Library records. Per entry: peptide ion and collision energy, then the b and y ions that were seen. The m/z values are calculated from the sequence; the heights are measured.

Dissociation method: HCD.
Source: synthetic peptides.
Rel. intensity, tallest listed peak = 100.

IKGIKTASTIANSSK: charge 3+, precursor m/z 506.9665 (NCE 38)
(147.113,35) = y1
(161.092,3) = y3^2
(234.145,32) = y2
(242.186,19) = b2
(299.208,21) = b3
(310.174,4) = y6^2
(321.177,38) = y3
(400.255,13) = b8^2
(404.214,1) = y8^2
(412.292,4) = b4
(435.220,40) = y4
(450.779,2) = b9^2
(506.257,100) = y5
(540.387,2) = b5
(554.304,16) = y11^2
(610.846,1) = y12^2
(619.341,33) = y6
(639.357,6) = y13^2
(703.404,13) = y14^2
(712.472,2) = b7
(720.389,16) = y7
(807.421,20) = y8
(878.458,20) = y9
(900.551,8) = b9
(979.505,28) = y10
(1107.600,8) = y11

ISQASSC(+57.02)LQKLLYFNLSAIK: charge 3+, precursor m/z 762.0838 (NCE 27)
(147.113,11) = y1
(201.123,23) = b2
(260.197,6) = y2
(329.182,10) = b3
(331.234,4) = y3
(396.734,2) = y7^2
(400.219,14) = b4
(418.266,12) = y4
(478.266,5) = y8^2
(487.251,2) = b5
(531.350,6) = y5
(552.279,15) = b10^2
(574.283,2) = b6
(608.821,15) = b11^2
(645.393,19) = y6
(655.398,8) = y11^2
(665.363,3) = b12^2
(746.895,3) = b13^2
(775.969,3) = y13^2
(792.461,38) = y7
(855.984,10) = y14^2
(877.451,2) = b15^2
(899.500,24) = y15^2
(933.993,2) = b16^2
(943.016,84) = y16^2
(955.525,78) = y8
(975.456,9) = b9
(978.535,100) = y17^2
(1013.027,2) = b18^2
(1042.564,45) = y18^2
(1068.609,38) = y9
(1086.080,88) = y19^2
(1103.551,8) = b10
(1181.693,17) = y10
(1216.635,8) = b11
(1309.788,5) = y11
(1329.719,4) = b12
(1437.846,3) = y12

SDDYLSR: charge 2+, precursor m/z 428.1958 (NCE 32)
(175.119,20) = y1
(203.066,46) = b2
(262.151,35) = y2
(269.653,1) = y4^2
(318.093,28) = b3
(375.235,60) = y3
(538.298,71) = y4
(653.325,100) = y5
(768.352,25) = y6

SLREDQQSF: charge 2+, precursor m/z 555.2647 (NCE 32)
(166.086,90) = y1
(201.123,13) = b2
(253.118,82) = y2
(357.224,10) = b3
(365.180,21) = b6^2
(429.209,13) = b7^2
(455.207,8) = y7^2
(472.725,21) = b8^2
(601.294,71) = b5
(729.353,89) = b6
(857.411,100) = b7
(909.406,11) = y7
(944.443,30) = b8

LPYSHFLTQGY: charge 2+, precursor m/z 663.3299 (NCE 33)
(182.081,100) = y1
(211.144,19) = b2
(239.103,74) = y2
(299.653,1) = b5^2
(367.161,15) = y3
(373.187,26) = b6^2
(374.207,4) = b3
(429.729,8) = b7^2
(461.239,4) = b4
(468.209,10) = y4
(480.253,7) = b8^2
(544.282,4) = b9^2
(572.793,4) = b10^2
(581.293,4) = y5
(598.298,36) = b5
(606.788,7) = y10^2
(728.361,6) = y6
(745.367,88) = b6
(858.451,31) = b7
(865.420,4) = y7
(952.452,6) = y8
(959.499,17) = b8
(1087.557,10) = b9
(1115.516,9) = y9
(1144.579,8) = b10
(1212.568,11) = y10

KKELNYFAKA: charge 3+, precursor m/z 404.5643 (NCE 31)
(129.102,100) = b2^2
(218.150,40) = y2
(218.631,5) = y4^2
(257.197,3) = b2
(289.187,46) = y3
(300.163,3) = y5^2
(386.240,3) = b3
(436.255,45) = y4
(499.324,12) = b4
(542.295,2) = y9^2
(599.319,17) = y5
(613.367,5) = b5
(713.362,2) = y6
(776.430,3) = b6